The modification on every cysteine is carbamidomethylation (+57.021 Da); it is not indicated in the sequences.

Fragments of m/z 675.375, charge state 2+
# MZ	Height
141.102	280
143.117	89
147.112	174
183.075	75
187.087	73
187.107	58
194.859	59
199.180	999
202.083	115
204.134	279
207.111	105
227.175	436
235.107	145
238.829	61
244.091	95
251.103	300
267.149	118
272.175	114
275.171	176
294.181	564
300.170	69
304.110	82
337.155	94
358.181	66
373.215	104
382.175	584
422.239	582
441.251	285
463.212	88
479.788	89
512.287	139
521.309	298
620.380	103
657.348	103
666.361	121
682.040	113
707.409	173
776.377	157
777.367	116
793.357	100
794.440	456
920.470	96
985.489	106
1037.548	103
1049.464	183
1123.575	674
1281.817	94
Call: ILSNQSSVVFAGK
Probability correct: 99%
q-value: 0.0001; Source protein: Alanine racemase (B9G79_03755, A0A1Z3N5I5); Location: 300-312; Taxon: Bdellovibrio bacteriovorus; Stretches of unproven order: S3-Q5
Ions assigned:
ion	m/z
a2	199.180
y11	1123.575
y4	422.239
y8	794.440
b2	227.175
y5	521.309
y2	204.134
y3	275.171
y1	147.112
y7	707.409
SN internal	202.083
y6	620.380
y2-NH3	187.107

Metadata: Protease for the digest: trypsin. Fragmentation method: HCD.